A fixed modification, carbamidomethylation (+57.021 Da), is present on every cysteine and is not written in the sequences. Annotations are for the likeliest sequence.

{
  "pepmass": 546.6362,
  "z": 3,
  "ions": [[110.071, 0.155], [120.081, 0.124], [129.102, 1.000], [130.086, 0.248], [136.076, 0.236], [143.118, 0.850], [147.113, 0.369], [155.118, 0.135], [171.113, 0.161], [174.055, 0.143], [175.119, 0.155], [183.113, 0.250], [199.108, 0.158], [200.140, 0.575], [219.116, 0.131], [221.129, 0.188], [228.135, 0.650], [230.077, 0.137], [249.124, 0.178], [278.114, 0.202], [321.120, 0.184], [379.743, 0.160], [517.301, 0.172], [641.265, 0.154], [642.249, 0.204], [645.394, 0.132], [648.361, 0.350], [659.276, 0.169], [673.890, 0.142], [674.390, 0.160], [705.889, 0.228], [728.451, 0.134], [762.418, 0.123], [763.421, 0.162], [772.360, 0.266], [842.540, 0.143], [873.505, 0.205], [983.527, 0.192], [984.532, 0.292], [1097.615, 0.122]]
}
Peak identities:
  147.11 y1 +K
  517.30 y4 +EQL
  645.39 y5 +K
  379.74 y6++ +L
  873.51 y7 +D
  705.89 y11++
  228.14 b2 +NL
  129.10 y1-H2O
  130.09 y1-NH3
  673.89 y11-CH4SO++
  200.14 a2
  136.08 imm Y
  674.39 y11-CH4SO++ 13C
Candidate peptides:
1) NLM(ox)VYKDLKEQLK (99%)
Modified residues: oxidation on M3
Formula: C73H124N18O22S
Precursor error: +0.6 ppm
Bond coverage: 6 of 12
Neutral mass: 1636.887 Da

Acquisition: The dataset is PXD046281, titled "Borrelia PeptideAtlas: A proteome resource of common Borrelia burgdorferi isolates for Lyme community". Organism(s): Borreliella burgdorferi. Conditions of this sample: run type: fraction series; strain: B31-5A4; extract: total proteome, high pH reversed-phase fractionation; fraction: fraction 10.